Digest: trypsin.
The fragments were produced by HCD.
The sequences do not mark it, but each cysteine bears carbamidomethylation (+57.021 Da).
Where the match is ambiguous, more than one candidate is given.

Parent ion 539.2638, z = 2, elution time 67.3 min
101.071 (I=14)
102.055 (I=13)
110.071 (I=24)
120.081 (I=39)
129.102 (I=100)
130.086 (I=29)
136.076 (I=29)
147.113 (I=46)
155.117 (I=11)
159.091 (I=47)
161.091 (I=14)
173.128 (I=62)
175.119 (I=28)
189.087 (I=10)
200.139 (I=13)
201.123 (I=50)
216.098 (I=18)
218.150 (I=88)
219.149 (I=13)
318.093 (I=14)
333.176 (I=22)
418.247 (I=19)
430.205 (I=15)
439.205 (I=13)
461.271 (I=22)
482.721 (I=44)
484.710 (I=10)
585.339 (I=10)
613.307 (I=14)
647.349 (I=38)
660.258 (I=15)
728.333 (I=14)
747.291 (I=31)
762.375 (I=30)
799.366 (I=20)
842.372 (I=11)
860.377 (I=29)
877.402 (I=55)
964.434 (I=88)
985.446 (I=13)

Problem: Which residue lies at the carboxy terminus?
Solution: That is lysine (K).

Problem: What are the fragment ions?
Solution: y1 +K = 147.113 | y2 +A = 218.150 | y3 +D = 333.176 | y4 +K = 461.271 | y5 +W = 647.349 | y6 +D = 762.375 | y7 +D = 877.402 | y7++ = 439.205 | y8 +S = 964.434 | y8++ = 482.721 | b2 +LS = 201.123 | b7 = 860.377 | y1-H2O = 129.102 | y1-NH3 = 130.086 | y2-H2O = 200.139 | b7-H2O = 842.372 | a2 = 173.128 | int. SDD = 318.093 | int. DWK = 430.205 | imm. W = 159.091 | y2 iso1 = 219.149

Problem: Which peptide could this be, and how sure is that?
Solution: LSDDWKDAK 99%

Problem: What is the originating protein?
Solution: Contactin-1 (Cntn1, P12960, Mus musculus), residues 647 to 655 (not unique: other genes encoding it, 1).

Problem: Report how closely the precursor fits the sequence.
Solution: m/z (calc) = 539.2642; error = -0.7 ppm.

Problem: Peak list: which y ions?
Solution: y1, y2, y3, y4, y5, y6, y7 and y8.